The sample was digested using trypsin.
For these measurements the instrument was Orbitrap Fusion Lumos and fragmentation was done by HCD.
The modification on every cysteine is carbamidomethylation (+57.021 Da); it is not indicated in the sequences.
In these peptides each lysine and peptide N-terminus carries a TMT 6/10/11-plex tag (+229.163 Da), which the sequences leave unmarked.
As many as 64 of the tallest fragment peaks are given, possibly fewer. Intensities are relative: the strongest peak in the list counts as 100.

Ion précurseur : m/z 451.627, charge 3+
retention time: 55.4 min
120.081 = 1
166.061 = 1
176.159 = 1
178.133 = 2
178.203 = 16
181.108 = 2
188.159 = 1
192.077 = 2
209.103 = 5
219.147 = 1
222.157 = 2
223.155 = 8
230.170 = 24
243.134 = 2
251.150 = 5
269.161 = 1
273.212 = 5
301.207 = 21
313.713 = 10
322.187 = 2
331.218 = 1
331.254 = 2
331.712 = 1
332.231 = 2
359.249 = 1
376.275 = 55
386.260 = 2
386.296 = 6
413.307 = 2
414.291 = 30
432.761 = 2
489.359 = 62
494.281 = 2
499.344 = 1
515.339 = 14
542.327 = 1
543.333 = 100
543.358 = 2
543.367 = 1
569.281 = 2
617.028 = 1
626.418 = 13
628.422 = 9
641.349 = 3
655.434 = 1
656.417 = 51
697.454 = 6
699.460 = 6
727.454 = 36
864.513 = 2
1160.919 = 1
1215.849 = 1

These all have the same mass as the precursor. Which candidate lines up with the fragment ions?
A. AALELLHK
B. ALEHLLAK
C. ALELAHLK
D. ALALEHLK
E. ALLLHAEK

The answer is C, ALELAHLK. In terms of matched b and y ions, the counts are 5 for A, 4 for B, 12 for C, 9 for D and 3 for E.

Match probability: 0.99
Matched peaks:
internal-AH-CO: 181.108
internal-AH: 209.103
internal-HL-CO: 223.155
cleaved tag: 230.170
internal-LE: 243.134
internal-HL: 251.150
a1: 273.212
b1: 301.207
y3++: 313.713
internal-LAH: 322.187
y1-NH3: 359.249
y1: 376.275
a2: 386.296
b2: 414.291
b6++: 432.761
y2: 489.359
a3: 515.339
b3: 543.333
y3: 626.418
a4: 628.422
b4: 656.417
y4: 697.454
a5: 699.460
b5: 727.454
b6: 864.513